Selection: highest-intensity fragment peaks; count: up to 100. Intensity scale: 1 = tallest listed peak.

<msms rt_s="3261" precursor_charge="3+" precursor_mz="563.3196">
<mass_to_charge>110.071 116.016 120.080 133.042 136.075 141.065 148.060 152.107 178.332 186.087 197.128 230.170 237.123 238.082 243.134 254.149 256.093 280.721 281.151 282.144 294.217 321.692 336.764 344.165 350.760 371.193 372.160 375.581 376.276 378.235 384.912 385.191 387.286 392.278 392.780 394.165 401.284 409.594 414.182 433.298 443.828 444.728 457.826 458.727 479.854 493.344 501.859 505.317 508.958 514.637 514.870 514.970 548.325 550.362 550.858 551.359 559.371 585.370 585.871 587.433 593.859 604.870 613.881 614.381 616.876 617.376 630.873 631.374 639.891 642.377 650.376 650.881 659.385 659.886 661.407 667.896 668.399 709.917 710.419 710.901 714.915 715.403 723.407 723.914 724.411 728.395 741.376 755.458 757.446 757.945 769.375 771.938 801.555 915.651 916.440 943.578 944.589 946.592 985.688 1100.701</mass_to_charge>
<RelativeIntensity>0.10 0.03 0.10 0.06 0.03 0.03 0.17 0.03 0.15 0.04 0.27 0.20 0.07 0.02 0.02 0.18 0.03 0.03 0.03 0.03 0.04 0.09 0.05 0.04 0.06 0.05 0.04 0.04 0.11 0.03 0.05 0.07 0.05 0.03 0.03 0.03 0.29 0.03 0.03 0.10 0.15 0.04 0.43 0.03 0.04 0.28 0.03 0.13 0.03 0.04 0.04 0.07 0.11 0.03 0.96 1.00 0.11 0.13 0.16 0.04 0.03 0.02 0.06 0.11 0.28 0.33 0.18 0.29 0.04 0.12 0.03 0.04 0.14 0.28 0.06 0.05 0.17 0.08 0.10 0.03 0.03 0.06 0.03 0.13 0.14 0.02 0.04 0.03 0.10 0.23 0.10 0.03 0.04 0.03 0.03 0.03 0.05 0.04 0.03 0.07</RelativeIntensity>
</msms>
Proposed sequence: (+229.16)-K(+229.16)ITIADC(+57.02)GQLE(-18.01)
Reliability: 0.55
Measured neutral mass: 1686.937 Da
Fragment annotation: 243.134 y2 +LE(-18.01) | 371.193 y3 +Q | 587.433 b1 +(+229.16)-K(+229.16) | 294.217 b1++ | 350.760 b2++ +I | 801.555 b3 +T | 401.284 b3++ | 457.826 b4++ +I | 985.688 b5 +A | 493.344 b5++ | 1100.701 b6 +D | 550.858 b6++ | 630.873 b7++ +C(+57.02) | 659.385 b8++ +G | 723.407 b9++ +Q | 392.278 b3-H2O++ | 650.376 b8-H2O++ | 133.042 Imm-C(cam) | 230.170 tag ion | 551.359 b6++ 13C | 650.881 b8-H2O++ 13C

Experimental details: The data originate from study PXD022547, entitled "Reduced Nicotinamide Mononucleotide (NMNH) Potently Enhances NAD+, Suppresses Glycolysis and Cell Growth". In terms of species, the sample is from Homo sapiens. Recorded for this sample: material: cultured cells. The proteins underwent trypsin digestion. Fragmentation: HCD; instrument: Orbitrap Fusion Lumos.